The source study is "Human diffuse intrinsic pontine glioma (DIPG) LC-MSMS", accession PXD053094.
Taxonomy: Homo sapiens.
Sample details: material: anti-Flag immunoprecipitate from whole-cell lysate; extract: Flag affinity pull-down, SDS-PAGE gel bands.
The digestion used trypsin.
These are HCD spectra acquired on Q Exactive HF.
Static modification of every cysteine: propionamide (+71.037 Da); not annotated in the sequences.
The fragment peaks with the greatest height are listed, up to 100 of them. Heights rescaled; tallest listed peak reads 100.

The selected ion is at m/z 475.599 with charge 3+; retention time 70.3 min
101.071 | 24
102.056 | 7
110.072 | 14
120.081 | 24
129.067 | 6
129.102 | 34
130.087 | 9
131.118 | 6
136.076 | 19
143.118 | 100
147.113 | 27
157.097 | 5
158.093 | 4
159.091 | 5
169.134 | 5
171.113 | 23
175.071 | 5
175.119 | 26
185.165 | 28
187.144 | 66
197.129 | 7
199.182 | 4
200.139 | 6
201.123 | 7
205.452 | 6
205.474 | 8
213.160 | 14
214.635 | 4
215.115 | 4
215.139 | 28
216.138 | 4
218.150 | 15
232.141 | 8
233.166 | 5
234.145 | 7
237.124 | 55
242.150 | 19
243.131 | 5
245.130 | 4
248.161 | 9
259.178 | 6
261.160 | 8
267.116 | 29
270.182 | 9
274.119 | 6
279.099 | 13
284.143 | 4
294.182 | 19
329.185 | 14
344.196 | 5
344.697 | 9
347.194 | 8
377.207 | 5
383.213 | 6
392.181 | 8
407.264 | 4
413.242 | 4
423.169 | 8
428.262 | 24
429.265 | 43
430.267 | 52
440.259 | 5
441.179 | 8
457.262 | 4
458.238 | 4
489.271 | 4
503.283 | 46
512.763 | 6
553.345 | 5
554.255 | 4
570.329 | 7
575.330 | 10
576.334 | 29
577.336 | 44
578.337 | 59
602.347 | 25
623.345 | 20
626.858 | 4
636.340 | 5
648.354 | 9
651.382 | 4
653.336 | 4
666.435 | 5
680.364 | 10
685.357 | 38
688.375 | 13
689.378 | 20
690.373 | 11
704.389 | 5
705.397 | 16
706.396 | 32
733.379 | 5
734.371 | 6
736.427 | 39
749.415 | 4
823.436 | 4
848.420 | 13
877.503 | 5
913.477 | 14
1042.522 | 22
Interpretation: TTILQSTGKNFSK 0.85
Modifications: none
Theoretical neutral mass: 1423.7671 Da
Share of listed intensity explained: 14%
Bond coverage: 5 of 12
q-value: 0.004
Source protein: Parafibromin (CDC73, Q6P1J9)
Residues: 235-247
Observed mass: 1423.775 Da
Fragment assignments: [(101.071, "immonium Q"), (120.081, "immonium F"), (129.102, "y1-H2O"), (130.087, "y1-NH3"), (147.113, "y1"), (234.145, "y2"), (429.265, "b4"), (623.345, "y5"), (680.364, "y6"), (913.477, "b9-NH3")]